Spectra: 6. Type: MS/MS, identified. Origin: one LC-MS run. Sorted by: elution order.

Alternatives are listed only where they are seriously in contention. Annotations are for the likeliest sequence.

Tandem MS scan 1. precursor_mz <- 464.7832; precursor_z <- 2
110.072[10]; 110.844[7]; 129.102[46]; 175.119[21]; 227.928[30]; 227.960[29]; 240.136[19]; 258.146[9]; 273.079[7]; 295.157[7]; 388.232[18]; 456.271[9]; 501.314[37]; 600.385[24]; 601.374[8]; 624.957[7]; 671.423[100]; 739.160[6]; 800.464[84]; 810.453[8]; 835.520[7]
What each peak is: 175.119 y(1) +R, 388.232 y(4) +AAA, 501.314 y(5) +L, 600.385 y(6) +V, 671.423 y(7) +A, 800.464 y(8) +E, 258.146 b(2) +KE, 240.136 b(2)-18, 456.271 prec-17^2+
Best candidate: KEAVLAAAR, probability 0.99
Theoretical neutral mass: 927.5502 Da
Source protein: Aspartyl aminopeptidase (Dnpep, A0AAX6QLM2)

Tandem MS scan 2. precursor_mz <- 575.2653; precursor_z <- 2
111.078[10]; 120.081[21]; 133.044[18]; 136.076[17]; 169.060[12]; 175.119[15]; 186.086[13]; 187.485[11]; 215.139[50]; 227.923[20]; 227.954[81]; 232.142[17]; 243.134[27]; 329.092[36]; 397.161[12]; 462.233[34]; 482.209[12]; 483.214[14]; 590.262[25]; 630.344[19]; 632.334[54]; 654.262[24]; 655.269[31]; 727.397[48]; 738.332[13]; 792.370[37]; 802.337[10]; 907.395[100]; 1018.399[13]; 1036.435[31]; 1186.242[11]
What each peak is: 175.119 y(1) +R, 232.142 y(2) +G, 462.233 y(4) +TE, 632.334 y(6) +GL, 792.370 y(7) +C(cam), 907.395 y(8) +D, 1036.435 y(9) +E, 243.134 b(2) +LE, 215.139 a(2), 133.044 immonium C(cam)
Best candidate: LEDC(cam)GLTEGR, probability 0.99
Theoretical neutral mass: 1148.5132 Da

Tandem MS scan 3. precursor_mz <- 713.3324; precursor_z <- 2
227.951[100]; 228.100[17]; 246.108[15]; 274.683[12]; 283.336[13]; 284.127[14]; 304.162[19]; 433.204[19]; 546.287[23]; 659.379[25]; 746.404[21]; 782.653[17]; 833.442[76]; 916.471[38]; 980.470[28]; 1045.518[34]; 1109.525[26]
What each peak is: 304.162 y(2) +ER, 433.204 y(3) +E, 546.287 y(4) +L, 659.379 y(5) +I, 746.404 y(6) +S, 833.442 y(7) +S, 980.470 y(8) +M(ox), 1109.525 y(9) +E, 246.108 b(3) +SGT, 916.471 y(8)-64, 1045.518 y(9)-64, 228.100 b(3)-18
Best candidate: SGTAEM(ox)SSILEER, probability 0.99
Theoretical neutral mass: 1424.6453 Da
Source protein: ATP synthase subunit alpha (Atp5a1, G5BL81)

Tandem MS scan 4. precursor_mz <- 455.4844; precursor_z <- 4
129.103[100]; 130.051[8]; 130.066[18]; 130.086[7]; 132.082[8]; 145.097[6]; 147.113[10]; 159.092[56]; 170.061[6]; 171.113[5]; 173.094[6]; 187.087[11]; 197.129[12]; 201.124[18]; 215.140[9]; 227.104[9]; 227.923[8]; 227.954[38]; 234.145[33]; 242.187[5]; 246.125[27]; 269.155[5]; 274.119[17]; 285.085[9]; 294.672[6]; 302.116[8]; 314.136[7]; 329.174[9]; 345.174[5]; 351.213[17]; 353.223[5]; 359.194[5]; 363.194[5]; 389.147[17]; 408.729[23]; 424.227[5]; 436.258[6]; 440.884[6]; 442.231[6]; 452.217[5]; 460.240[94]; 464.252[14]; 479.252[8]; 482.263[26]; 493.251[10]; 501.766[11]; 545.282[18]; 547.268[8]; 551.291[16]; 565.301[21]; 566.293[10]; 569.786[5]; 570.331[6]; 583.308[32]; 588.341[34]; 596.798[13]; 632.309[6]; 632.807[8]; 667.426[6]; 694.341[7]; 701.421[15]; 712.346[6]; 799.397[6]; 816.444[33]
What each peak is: 147.113 y(1) +K, 234.145 y(2) +S, 460.240 y(4) +PE, 588.341 y(5) +K, 294.672 y(5)^2+, 701.421 y(6) +I, 351.213 y(6)^2+, 816.444 y(7) +D, 408.729 y(7)^2+, 501.766 y(8)^2+ +W, 545.282 y(9)^2+ +S, 129.103 y(1)-18, 130.086 y(1)-17, 345.174 y(3)-18, 173.094 y(3)-18^2+, 442.231 y(4)-18, 570.331 y(5)-18, 493.251 y(8)-17^2+, 353.223 b(3)-18, 482.263 b(4)-18, 583.308 b(5)-18, 712.346 b(6)-18, 215.140 a(2), 227.104 internal PE, 242.187 internal LK, 246.125 internal SW-28, 274.119 internal SW, 302.116 internal WD, 314.136 internal PES, 359.194 internal KET, 389.147 internal SWD, 159.092 immonium W
Best candidate: ELKETESWDIKPESK, probability 0.99
Theoretical neutral mass: 1817.9047 Da
Source protein: Aspartyl aminopeptidase (Dnpep, A0AAX6QLM2)

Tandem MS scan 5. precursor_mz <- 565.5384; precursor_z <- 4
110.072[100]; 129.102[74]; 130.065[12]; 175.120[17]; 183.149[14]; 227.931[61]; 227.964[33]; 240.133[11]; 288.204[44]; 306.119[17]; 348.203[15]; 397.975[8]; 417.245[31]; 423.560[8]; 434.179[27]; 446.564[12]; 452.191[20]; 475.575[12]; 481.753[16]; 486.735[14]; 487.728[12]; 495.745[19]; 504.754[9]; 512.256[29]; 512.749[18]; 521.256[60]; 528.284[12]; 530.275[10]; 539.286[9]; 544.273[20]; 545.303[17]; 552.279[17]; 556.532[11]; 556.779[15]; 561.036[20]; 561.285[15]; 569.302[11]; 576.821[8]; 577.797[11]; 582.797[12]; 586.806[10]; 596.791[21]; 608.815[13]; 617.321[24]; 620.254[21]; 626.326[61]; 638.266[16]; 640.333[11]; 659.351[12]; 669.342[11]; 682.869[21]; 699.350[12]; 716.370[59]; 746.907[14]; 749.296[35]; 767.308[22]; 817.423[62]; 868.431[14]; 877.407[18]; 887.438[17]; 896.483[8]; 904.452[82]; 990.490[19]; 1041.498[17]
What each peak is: 175.120 y(1) +R, 288.204 y(2) +I, 417.245 y(3) +E, 545.303 y(4) +Q, 659.351 y(5) +N, 716.370 y(6) +G, 817.423 y(7) +T, 904.452 y(8) +S, 1041.498 y(9) +H, 521.256 y(9)^2+, 577.797 y(10)^2+ +L, 626.326 y(11)^2+ +P, 682.869 y(12)^2+ +I, 746.907 y(13)^2+ +K, 452.191 b(4), 638.266 b(5) +W, 767.308 b(6) +E, 504.754 b(8)^2+ +KI, 528.284 y(4)-17, 699.350 y(6)-17, 887.438 y(8)-17, 512.256 y(9)-18^2+, 512.749 y(9)-17^2+, 617.321 y(11)-18^2+, 306.119 b(3)-18, 434.179 b(4)-18, 620.254 b(5)-18, 749.296 b(6)-18, 877.407 b(7)-18, 990.490 b(8)-18, 495.745 b(8)-18^2+, 544.273 b(9)-18^2+, 669.342 b(11)-18^2+, 561.036 prec-18^4+, 561.285 prec-17^4+, 348.203 internal PLH, 110.072 immonium H
Best candidate: EGHQWEKIPLHSTGNQEIR, probability 0.99
Theoretical neutral mass: 2258.1192 Da
Source protein: Ermin (Ermn, G5BQP2)

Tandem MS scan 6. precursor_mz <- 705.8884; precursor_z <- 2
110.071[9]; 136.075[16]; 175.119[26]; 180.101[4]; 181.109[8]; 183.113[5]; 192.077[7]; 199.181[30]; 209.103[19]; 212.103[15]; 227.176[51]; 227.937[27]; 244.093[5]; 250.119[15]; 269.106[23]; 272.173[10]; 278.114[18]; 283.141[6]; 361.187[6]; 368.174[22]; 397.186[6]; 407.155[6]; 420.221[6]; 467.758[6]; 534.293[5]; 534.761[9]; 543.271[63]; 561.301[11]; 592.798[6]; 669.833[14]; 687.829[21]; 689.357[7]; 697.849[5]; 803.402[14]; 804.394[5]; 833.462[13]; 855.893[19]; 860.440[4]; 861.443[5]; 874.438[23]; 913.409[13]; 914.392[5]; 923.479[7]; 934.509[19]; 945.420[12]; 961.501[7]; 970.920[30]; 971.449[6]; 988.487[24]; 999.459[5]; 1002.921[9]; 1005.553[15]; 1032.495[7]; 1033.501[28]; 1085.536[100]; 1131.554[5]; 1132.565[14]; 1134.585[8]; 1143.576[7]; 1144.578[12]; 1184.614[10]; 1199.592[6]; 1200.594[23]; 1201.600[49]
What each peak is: 175.119 y(1) +R, 361.187 y(3) +AD, 561.301 y(5) +TV, 689.357 y(6) +Q, 803.402 y(7) +N, 874.438 y(8) +A, 988.487 y(9) +N, 1085.536 y(10) +P, 543.271 y(10)^2+, 1184.614 y(11) +V, 592.798 y(11)^2+, 227.176 b(2) +LL, 971.449 y(9)-17, 534.761 y(10)-17^2+, 833.462 b(8)-17, 934.509 b(9)-17, 199.181 a(2), 212.103 internal PN, 283.141 internal PNA, 397.186 internal PNAN
Best candidate: LLVPNANQTVADR, probability 0.99
Theoretical neutral mass: 1409.7627 Da

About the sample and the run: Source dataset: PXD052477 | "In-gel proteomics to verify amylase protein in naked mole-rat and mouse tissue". Species in the dataset: Mus musculus and Heterocephalus glaber. Recorded for this sample: extract: in-gel tryptic digest. Peptides were generated by digestion with trypsin. MS/MS on Orbitrap Exploris 480, fragmentation by HCD.